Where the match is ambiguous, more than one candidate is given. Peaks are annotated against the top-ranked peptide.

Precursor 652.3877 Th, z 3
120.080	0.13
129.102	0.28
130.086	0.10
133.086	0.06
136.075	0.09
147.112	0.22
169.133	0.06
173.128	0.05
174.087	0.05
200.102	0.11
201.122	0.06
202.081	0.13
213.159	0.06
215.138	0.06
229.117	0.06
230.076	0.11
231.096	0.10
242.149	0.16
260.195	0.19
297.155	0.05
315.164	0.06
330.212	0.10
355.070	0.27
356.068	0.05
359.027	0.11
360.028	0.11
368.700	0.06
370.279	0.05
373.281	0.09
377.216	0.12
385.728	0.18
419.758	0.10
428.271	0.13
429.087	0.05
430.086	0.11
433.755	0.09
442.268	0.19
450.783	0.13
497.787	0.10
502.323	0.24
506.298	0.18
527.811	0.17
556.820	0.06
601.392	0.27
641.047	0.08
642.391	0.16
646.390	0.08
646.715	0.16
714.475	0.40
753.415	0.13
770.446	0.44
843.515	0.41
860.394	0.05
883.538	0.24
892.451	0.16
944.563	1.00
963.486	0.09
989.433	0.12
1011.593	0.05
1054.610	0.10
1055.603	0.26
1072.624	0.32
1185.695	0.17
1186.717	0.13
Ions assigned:
mz,ion
944.56,y8
770.45,b7
843.52,y7
714.48,y6
1072.62,y9
129.10,b2 2+
601.39,y5
1055.60,y9-NH3
883.54,b8
502.32,y4
147.11,y1
260.20,y2
442.27,b8 2+
385.73,b7 2+
506.30,b9 2+
527.81,y9-H2O 2+
1185.70,y10
242.15,internal-QL
642.39,b6
646.72,precursor-NH3 3+
202.08,internal-SN
753.42,b7-NH3
377.22,b7-NH3 2+
200.10,internal-AQ
497.79,b9-NH3 2+
1054.61,y9-H2O
130.09,y1-NH3
231.10,internal-TE
373.28,y3
433.76,b8-NH3 2+
646.39,precursor-H2O 3+
201.12,internal-IS
315.16,internal-ISN
556.82,b10 2+
213.16,internal-LV
229.12,internal-VE
173.13,internal-IS-CO
370.28,b3
1011.59,b9
174.09,internal-SN-CO
297.16,internal-ISN-H2O
Suggested sequence: KKISNAQLQTELVEILK
Estimated confidence: 0.99
Modified residues: none
Theoretical neutral mass: 1954.1463 Da
Precursor mass error: -2.6 ppm
Explained intensity: 76%
Bond coverage: 13 of 16
Precursor neutral mass: 1954.141 Da
Order not shown by the fragments: S4-A6

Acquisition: The sample is from Homo sapiens. enzyme=trypsin. Peptides were fragmented with HCD.